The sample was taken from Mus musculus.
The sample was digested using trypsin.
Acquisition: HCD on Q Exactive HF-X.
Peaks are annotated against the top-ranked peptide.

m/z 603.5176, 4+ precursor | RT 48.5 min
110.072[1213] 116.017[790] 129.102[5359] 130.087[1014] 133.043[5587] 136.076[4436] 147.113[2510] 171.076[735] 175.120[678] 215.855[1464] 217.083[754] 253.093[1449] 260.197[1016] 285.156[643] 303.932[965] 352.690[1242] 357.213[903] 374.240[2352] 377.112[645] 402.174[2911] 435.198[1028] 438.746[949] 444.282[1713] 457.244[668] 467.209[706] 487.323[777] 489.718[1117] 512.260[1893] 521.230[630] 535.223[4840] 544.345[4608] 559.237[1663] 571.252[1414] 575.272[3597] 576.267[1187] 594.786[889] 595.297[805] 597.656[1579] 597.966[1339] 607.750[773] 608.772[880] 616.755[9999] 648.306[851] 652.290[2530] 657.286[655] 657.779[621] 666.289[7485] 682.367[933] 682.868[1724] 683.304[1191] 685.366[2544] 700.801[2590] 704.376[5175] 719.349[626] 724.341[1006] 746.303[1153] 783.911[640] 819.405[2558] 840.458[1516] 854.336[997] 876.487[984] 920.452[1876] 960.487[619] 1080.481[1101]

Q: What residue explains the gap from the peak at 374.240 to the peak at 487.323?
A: The separation is 113.083, consistent with leucine or isoleucine (L/I) at residue mass 113.084.

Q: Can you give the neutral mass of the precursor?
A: Taking the proton mass 1.00728 off the m/z and then multiplying by 4 gives 2410.041 Da.

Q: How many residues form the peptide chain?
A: 19 residues.

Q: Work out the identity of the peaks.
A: 110.07 immonium H, 129.10 y1-H2O, 130.09 y1-NH3, 133.04 immonium C(cam), 136.08 immonium Y, 147.11 y1, 217.08 int. TD, 253.09 b2, 260.20 y2, 285.16 int. GIN, 352.69 y6 2+, 357.21 y3-NH3, 374.24 y3, 377.11 int. C[+57.0215]TD, 487.32 y4, 535.22 b8 2+, 544.35 y5, 607.75 b9-H2O 2+, 616.76 b9 2+, 657.29 b10-H2O 2+, 657.78 b10-NH3 2+, 666.29 b10 2+, 704.38 y6, 746.30 b11 2+, 819.41 y7, 854.34 b13 2+, 920.45 y8, 1080.48 y9

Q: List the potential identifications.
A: DHHRHPEC[+57.0215]YVC[+57.0215]TDC[+57.0215]GINLK [near certain]

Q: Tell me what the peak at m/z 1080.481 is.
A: mz=1080.481; ion=y9; description=the last 9 residues (CTDCGINLK), charge 1+

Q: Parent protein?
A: PDZ and LIM domain protein 1 (Pdlim1, O70400), residues 274 to 292.